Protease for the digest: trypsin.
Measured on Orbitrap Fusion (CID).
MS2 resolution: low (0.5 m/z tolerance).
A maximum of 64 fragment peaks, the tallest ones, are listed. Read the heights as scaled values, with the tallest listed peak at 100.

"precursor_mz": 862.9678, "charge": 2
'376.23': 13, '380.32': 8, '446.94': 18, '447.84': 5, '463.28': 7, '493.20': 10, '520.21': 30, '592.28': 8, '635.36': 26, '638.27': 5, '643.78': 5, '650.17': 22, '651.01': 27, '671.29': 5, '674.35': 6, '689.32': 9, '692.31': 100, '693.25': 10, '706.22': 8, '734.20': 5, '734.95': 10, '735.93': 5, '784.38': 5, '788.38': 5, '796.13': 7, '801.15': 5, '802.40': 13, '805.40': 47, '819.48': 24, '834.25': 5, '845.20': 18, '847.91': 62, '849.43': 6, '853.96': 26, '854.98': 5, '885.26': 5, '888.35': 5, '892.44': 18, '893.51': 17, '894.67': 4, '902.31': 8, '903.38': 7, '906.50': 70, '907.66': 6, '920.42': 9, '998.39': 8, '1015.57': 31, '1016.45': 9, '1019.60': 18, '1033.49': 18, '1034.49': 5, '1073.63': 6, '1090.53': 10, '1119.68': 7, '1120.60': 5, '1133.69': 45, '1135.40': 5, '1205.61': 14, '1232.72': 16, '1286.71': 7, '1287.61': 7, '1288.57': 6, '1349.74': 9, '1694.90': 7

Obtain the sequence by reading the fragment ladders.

Since the precursor at m/z 862.9678 has charge 2+, its neutral mass is 1723.921 Da.

y series, read from the C-terminus, starting from water plus a proton (19.018):
y1 376.23: +357.21 = K(+229.16)
y2 463.28: +87.05 = S
y3 520.21: +56.93 = G
y4 635.36: +115.15 = D
y5 692.31: +56.95 = G
y6 805.40: +113.09 = L/I
y7 906.50: +101.10 = T
y8 1019.60: +113.10 = L/I
y9 1133.69: +114.09 = N
y10 1232.72: +99.03 = V
Last y ion to whole peptide (MH+): 492.21 = an unassigned stretch

Reading from the N-terminal end, the b series starts at a proton (1.007):
b? 380.32: +379.31 = an unassigned stretch
b? 493.20: +112.88 = L/I
b? 592.28: +99.08 = V
b? 706.22: +113.94 = N
b? 819.48: +113.26 = L/I
b? 920.42: +100.94 = T
b? 1033.49: +113.07 = L/I
b? 1090.53: +57.04 = G
b? 1205.61: +115.08 = D
b? 1349.74: +144.13 = possibly G + S (order not shown)
Gap from the last b ion to MH+ - H2O: 357.18 = K(+229.16)

Reading, N- to C-terminus: (379.31 Da)LVNLTLGDGSK[+229.1629] (unresolved stretches are given as masses). L is written for L/I.

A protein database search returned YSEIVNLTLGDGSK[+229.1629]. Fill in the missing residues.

YSE accounts for the 379.31 gap (calc. 379.138).
Total: 1723.920 Da calculated, 1723.921 Da from the precursor.

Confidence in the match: 99%
What each peak is: 376.23: y1, 463.28: y2, 520.21: y3, 635.36: y4, 692.31: y5, 805.40: y6, 906.50: y7, 1019.60: y8, 1133.69: y9, 1232.72: y10, 380.32: b3, 493.20: b4, 592.28: b5, 706.22: b6, 819.48: b7, 920.42: b8, 1033.49: b9, 1090.53: b10, 1205.61: b11, 1349.74: b13, 674.35: y5-H2O, 788.38: y6-NH3, 689.32: b6-NH3, 802.40: b7-NH3, 902.31: b8-H2O, 1015.57: b9-H2O, 1073.63: b10-NH3, 892.44: a8, 853.96: parent-H2O²⁺, 693.25: y5 M+1, 907.66: y7 M+1, 1016.45: b9-H2O M+1, 1034.49: b9 M+1